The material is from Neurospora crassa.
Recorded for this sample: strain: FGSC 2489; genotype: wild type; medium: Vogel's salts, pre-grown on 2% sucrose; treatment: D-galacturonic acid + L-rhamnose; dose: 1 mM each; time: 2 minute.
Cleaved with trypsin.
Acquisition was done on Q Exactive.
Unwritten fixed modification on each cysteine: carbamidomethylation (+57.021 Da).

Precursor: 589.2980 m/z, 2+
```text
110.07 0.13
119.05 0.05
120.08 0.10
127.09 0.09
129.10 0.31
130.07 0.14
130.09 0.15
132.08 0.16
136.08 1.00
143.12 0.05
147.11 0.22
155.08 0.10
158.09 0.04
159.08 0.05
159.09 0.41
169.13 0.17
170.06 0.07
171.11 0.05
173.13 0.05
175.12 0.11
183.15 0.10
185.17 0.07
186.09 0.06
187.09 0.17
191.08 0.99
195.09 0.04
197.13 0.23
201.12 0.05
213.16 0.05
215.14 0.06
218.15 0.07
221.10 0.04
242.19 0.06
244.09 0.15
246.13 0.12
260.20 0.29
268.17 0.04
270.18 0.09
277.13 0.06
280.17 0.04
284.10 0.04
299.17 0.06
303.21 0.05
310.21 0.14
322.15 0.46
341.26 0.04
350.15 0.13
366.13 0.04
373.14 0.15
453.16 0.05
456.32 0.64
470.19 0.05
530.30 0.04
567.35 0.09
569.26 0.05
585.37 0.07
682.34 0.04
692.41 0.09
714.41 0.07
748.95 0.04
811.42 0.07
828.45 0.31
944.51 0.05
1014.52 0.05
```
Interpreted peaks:
ion	m/z
immonium Y	136.08
y4	456.32
a2	322.15
immonium W	159.09
y7	828.45
y1-H2O	129.10
y2	260.20
internal PV	197.13
y1	147.11
internal PV-CO	169.13
internal NEE	373.14
internal NE	244.09
y1-NH3	130.09
internal PVL	310.21
b2	350.15
y5-H2O	567.35
y7-NH3	811.42
y6	714.41
internal VL-CO	185.17
y2-H2O	242.19
internal NEEP	470.19
internal VL	213.16
y8	1014.52
y3-H2O	341.26
First choice: YWNEEPVLK
Posterior probability: 99%
Elemental formula: C56H80N12O16
Monoisotopic mass: 1176.5815 Da
Mass error: -0.1 ppm
Explained intensity: 58%
Cleavages seen: 6 of 8
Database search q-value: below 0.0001
Protein match: Small ribosomal subunit protein uS8m (mrps8, Q7SHF3)
Position in protein: 85-93
Organism: Neurospora crassa
Neutral mass: 1176.581 Da